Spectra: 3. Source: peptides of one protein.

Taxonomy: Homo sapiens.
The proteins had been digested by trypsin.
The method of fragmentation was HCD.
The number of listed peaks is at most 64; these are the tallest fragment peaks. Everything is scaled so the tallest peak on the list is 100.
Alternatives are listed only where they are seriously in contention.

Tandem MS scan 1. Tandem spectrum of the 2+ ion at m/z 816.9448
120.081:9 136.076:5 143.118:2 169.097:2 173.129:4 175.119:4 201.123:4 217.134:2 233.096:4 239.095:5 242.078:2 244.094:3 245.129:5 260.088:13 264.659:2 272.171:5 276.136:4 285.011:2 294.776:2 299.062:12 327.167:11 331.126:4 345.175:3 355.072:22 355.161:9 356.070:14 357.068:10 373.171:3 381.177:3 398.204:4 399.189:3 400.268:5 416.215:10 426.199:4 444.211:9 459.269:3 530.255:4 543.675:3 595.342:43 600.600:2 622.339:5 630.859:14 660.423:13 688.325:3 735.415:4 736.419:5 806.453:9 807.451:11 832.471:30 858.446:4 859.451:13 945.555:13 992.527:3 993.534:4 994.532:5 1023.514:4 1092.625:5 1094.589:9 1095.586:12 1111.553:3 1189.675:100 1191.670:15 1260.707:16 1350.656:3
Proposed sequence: GDSLAPFLGDFLKPR
Estimated confidence: confident, 99%
Peak labels: 175.119 y1; 272.171 y2; 400.268 y3; 660.423 y5; 832.471 y7; 945.555 y8; 1092.625 y9; 1189.675 y10; 595.342 y10 2+; 1260.707 y11; 630.859 y11 2+; 260.088 b3; 373.171 b4; 444.211 b5; 688.325 b7; 858.446 b9; 622.339 y11-NH3 2+; 242.078 b3-H2O; 355.161 b4-H2O; 426.199 b5-H2O; 345.175 a4; 416.215 a5; 169.097 internal AP; 173.129 internal SL-CO; 201.123 internal SL; 217.134 internal PF-CO; 245.129 internal PF; 120.081 immonium F

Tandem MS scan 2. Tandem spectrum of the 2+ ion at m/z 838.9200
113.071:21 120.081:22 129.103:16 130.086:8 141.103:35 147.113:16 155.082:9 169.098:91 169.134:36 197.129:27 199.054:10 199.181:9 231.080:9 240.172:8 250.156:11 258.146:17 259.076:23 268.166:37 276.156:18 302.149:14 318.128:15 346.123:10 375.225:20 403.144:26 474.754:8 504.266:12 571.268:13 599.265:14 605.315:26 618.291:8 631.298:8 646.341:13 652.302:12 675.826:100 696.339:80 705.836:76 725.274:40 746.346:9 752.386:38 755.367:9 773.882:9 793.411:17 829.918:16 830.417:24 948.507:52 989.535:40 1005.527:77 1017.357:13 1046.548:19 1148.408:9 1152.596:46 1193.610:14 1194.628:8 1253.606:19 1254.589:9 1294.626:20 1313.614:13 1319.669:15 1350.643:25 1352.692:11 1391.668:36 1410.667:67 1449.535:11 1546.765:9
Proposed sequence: APVPC[Carbamidomethyl]FGPVFTEVEK
Estimated confidence: probable, 90%
Peak labels: 147.113 y1; 276.156 y2; 375.225 y3; 504.266 y4; 605.315 y5; 752.386 y6; 948.507 y8; 474.754 y8 2+; 1005.527 y9; 1152.596 y10; 169.098 b2; 268.166 b3; 129.103 y1-H2O; 130.086 y1-NH3; 258.146 y2-H2O; 1294.626 y11-H2O; 1391.668 y12-H2O; 696.339 y12-H2O 2+; 250.156 b3-H2O; 141.103 a2; 240.172 a3; 829.918 prec-H2O 2+; 830.417 prec-NH3 2+; 155.082 internal GP; 169.134 internal PV-CO; 197.129 internal PV; 302.149 internal FGP; 120.081 immonium F

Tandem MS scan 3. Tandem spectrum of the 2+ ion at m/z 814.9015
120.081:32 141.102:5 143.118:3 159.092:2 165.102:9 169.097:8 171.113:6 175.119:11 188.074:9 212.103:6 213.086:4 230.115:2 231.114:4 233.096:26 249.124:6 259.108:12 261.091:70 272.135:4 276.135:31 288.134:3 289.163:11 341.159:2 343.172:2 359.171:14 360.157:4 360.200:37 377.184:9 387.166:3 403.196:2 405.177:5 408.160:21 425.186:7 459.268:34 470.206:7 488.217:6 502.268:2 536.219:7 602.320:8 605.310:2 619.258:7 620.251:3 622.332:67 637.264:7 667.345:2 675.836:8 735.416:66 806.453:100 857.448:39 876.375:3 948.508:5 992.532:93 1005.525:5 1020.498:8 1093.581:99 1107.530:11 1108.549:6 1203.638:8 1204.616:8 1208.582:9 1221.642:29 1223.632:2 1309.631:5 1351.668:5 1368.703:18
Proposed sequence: MEFQTWALYVANR
Estimated confidence: confident, 99%
Peak labels: 175.119 y1; 289.163 y2; 360.200 y3; 459.268 y4; 622.332 y5; 735.416 y6; 806.453 y7; 992.532 y8; 1093.581 y9; 1221.642 y10; 1368.703 y11; 261.091 b2; 408.160 b3; 536.219 b4; 637.264 b5; 272.135 y2-NH3; 343.172 y3-NH3; 605.310 y5-NH3; 1203.638 y10-H2O; 1204.616 y10-NH3; 602.320 y10-H2O 2+; 619.258 b5-H2O; 876.375 b7-H2O; 233.096 a2; 143.118 internal VA-CO; 171.113 internal VA; 212.103 internal QT-H2O; 230.115 internal QT; 276.135 internal FQ; 288.134 internal TW; 341.159 internal TWA-H2O; 359.171 internal TWA; 377.184 internal FQT; 387.166 internal EFQ-H2O; 405.177 internal EFQ; 120.081 immonium F; 159.092 immonium W

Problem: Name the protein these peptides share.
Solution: Small RNA 2'-O-methyltransferase (HENMT1, Q5T8I9).

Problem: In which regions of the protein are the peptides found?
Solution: GDSLAPFLGDFLKPR (88-102), MEFQTWALYVANR (188-200), APVPCFGPVFTEVEK (309-323).

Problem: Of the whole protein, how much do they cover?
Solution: In residues: 43 of 393, or 11%.